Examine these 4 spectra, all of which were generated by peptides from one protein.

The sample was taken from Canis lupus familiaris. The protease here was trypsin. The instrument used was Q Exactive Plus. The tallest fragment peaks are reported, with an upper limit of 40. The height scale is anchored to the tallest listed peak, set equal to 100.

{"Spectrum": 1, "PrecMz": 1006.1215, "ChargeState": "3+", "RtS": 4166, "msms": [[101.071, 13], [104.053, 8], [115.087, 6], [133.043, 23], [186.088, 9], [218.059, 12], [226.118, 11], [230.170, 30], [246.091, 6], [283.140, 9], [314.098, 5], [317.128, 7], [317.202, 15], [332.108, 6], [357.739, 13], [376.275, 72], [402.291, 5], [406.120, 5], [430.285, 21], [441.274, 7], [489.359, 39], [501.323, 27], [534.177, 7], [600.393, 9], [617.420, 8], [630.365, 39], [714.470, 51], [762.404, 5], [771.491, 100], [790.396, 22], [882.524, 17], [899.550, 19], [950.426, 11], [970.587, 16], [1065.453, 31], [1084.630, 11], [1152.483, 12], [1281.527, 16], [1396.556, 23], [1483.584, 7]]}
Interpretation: (tmt)-SLAEC(cam)C(cam)DSEDSTGC(cam)MNAQGPQLK(tmt)
Match confidence: very high, 99%
Ions assigned: 376.275 y_1+ | 489.359 y_2+ | 617.420 y_3+ | 714.470 y_4+ | 357.739 y_4++ | 771.491 y_5+ | 899.550 y_6+ | 970.587 y_7+ | 1084.630 y_8+ | 317.202 b_1+ | 430.285 b_2+ | 501.323 b_3+ | 630.365 b_4+ | 790.396 b_5+ | 950.426 b_6+ | 1065.453 b_7+ | 1152.483 b_8+ | 1281.527 b_9+ | 1396.556 b_10+ | 1483.584 b_11+ | 600.393 y_3-NH3+ | 882.524 y_6-NH3+ | 402.291 a_2+ | 762.404 a_5+ | 186.088 NA internal | 218.059 GC(cam) internal | 226.118 PQ internal | 246.091 MN internal | 283.140 QGP internal | 314.098 DSE-H2O internal | 317.128 MNA internal | 332.108 DSE internal | 406.120 C(cam)MN internal | 101.071 immonium Q | 104.053 immonium M | 133.043 immonium C(cam) | 230.170 cleaved tag

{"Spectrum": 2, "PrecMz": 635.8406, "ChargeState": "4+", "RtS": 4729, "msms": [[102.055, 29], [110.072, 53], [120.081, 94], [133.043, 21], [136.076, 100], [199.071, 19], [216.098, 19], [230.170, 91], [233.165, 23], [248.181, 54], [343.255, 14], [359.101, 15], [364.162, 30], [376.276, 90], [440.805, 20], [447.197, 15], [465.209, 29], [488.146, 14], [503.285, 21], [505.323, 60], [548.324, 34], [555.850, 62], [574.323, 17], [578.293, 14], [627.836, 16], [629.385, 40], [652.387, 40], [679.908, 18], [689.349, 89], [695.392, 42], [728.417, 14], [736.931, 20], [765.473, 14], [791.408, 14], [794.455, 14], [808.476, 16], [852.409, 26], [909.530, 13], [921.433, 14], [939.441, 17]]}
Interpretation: (tmt)-LC(cam)ADYSENTFTEFK(tmt)K(tmt)
Match confidence: very high, 99%
Ions assigned: 376.276 y_1+ | 440.805 y_3++ | 505.323 y_4++ | 555.850 y_5++ | 629.385 y_6++ | 679.908 y_7++ | 736.931 y_8++ | 343.255 b_1+ | 503.285 b_2+ | 574.323 b_3+ | 689.349 b_4+ | 852.409 b_5+ | 939.441 b_6+ | 728.417 y_8-NH3++ | 921.433 b_6-H2O+ | 216.098 NT internal | 102.055 immonium E | 120.081 immonium F | 133.043 immonium C(cam) | 136.076 immonium Y | 230.170 cleaved tag

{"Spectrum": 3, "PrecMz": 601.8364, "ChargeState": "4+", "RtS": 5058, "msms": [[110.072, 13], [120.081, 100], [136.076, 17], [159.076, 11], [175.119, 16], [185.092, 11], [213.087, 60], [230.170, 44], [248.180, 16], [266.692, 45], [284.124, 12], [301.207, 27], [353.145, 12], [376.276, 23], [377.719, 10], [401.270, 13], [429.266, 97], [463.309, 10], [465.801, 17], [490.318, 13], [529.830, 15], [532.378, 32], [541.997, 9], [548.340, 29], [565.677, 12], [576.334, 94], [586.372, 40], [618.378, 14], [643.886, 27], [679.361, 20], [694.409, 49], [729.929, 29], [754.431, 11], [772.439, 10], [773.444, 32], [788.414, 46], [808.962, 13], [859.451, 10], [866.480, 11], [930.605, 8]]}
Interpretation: (tmt)-AQFPDASATDLQGLIDK(tmt)R
Match confidence: very high, 99%
Ions assigned: 175.119 y_1+ | 532.378 y_2+ | 266.692 y_2++ | 465.801 y_6++ | 529.830 y_7++ | 586.372 y_8++ | 643.886 y_9++ | 694.409 y_10++ | 729.929 y_11++ | 773.444 y_12++ | 808.962 y_13++ | 866.480 y_14++ | 301.207 b_1+ | 429.266 b_2+ | 576.334 b_3+ | 788.414 b_5+ | 859.451 b_6+ | 401.270 a_2+ | 548.340 a_3+ | 159.076 AS internal | 185.092 PD-CO internal | 213.087 PD internal | 284.124 PDA internal | 120.081 immonium F | 230.170 cleaved tag

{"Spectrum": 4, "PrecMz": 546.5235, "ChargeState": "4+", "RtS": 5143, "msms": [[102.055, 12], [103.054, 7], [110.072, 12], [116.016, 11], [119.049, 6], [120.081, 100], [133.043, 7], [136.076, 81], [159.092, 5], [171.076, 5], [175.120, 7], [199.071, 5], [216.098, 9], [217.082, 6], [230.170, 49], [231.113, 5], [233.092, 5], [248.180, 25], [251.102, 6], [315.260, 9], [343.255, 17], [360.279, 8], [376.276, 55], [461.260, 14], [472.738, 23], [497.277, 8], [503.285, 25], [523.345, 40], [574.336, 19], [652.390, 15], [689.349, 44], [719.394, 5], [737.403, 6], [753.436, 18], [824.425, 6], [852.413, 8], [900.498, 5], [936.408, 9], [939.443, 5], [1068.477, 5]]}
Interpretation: (tmt)-LC(cam)ADYSENTFTEFK(tmt)
Match confidence: very high, 99%
Ions assigned: 376.276 y_1+ | 523.345 y_2+ | 652.390 y_3+ | 753.436 y_4+ | 900.498 y_5+ | 343.255 b_1+ | 503.285 b_2+ | 689.349 b_4+ | 852.413 b_5+ | 939.443 b_6+ | 1068.477 b_7+ | 315.260 a_1+ | 199.071 SE-H2O internal | 216.098 NT internal | 217.082 SE internal | 233.092 YS-H2O internal | 251.102 YS internal | 102.055 immonium E | 120.081 immonium F | 133.043 immonium C(cam) | 136.076 immonium Y | 230.170 cleaved tag

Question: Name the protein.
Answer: Vitamin D-binding protein (GC, A0A8P0TJY2).

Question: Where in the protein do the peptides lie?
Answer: SLAECCDSEDSTGCMNAQGPQLK (388-410), LCADYSENTFTEFK (423-436), LCADYSENTFTEFKK (423-437), AQFPDASATDLQGLIDKR (445-462).

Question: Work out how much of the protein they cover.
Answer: Together they cover 56 out of 491 residues (11%).